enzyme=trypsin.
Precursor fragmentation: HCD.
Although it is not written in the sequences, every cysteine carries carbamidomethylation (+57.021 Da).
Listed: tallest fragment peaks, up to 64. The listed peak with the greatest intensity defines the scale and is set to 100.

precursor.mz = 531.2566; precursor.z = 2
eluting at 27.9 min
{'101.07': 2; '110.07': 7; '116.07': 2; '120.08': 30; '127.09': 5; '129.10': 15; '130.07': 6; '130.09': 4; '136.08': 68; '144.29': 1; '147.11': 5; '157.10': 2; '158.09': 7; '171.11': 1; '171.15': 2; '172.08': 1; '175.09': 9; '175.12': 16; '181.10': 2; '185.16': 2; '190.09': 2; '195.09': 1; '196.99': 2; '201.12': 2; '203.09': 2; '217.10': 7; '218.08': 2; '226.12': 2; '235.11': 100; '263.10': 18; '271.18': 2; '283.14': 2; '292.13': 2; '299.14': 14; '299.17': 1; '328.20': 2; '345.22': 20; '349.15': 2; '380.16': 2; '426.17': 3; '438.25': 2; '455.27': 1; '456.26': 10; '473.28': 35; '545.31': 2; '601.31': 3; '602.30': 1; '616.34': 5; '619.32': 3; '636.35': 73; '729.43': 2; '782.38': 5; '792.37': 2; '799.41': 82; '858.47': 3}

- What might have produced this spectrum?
  DFYYQGLR - 99%

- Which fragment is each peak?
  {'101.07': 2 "immonium Q"; '110.07': 7 "unknown"; '116.07': 2 "unknown"; '120.08': 30 "immonium F"; '127.09': 5 "unknown"; '129.10': 15 "unknown"; '130.07': 6 "unknown"; '130.09': 4 "unknown"; '136.08': 68 "immonium Y"; '144.29': 1 "unknown"; '147.11': 5 "unknown"; '157.10': 2 "unknown"; '158.09': 7 "y1-NH3"; '171.11': 1 "int GL"; '171.15': 2 "unknown"; '172.08': 1 "unknown"; '175.09': 9 "unknown"; '175.12': 16 "y1"; '181.10': 2 "unknown"; '185.16': 2 "unknown"; '190.09': 2 "unknown"; '195.09': 1 "unknown"; '196.99': 2 "unknown"; '201.12': 2 "unknown"; '203.09': 2 "unknown"; '217.10': 7 "unknown"; '218.08': 2 "unknown"; '226.12': 2 "unknown"; '235.11': 100 "a2"; '263.10': 18 "b2"; '271.18': 2 "y2-NH3"; '283.14': 2 "unknown"; '292.13': 2 "int YQ"; '299.14': 14 "unknown"; '299.17': 1 "int QGL"; '328.20': 2 "y3-NH3"; '345.22': 20 "y3"; '349.15': 2 "int YQG"; '380.16': 2 "unknown"; '426.17': 3 "b3"; '438.25': 2 "unknown"; '455.27': 1 "y4-H2O"; '456.26': 10 "y4-NH3"; '473.28': 35 "y4"; '545.31': 2 "unknown"; '601.31': 3 "unknown"; '602.30': 1 "unknown"; '616.34': 5 "unknown"; '619.32': 3 "y5-NH3"; '636.35': 73 "y5"; '729.43': 2 "unknown"; '782.38': 5 "y6-NH3"; '792.37': 2 "unknown"; '799.41': 82 "y6"; '858.47': 3 "unknown"}

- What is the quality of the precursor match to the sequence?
  +0.8 ppm, based on a calculated m/z of 531.2562.